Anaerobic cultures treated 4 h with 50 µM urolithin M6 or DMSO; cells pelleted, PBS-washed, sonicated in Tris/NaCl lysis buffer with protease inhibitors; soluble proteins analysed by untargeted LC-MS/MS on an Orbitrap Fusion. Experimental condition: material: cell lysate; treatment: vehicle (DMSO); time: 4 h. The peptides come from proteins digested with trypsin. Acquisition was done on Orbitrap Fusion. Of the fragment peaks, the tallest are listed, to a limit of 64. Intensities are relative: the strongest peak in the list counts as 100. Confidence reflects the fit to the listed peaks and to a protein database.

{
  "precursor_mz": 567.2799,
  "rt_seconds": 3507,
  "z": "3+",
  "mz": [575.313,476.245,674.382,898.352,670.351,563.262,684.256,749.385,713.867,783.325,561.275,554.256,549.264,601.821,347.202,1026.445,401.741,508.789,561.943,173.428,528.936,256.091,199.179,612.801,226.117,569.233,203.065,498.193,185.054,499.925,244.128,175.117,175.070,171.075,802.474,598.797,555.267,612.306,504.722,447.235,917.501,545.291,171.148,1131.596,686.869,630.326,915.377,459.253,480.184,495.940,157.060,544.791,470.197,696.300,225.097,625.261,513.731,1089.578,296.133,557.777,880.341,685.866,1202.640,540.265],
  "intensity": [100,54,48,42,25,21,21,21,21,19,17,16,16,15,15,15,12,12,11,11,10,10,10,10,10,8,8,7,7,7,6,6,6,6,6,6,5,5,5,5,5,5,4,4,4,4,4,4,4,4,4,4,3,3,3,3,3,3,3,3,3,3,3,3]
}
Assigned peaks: no ion series assigned
Leading candidate: unknown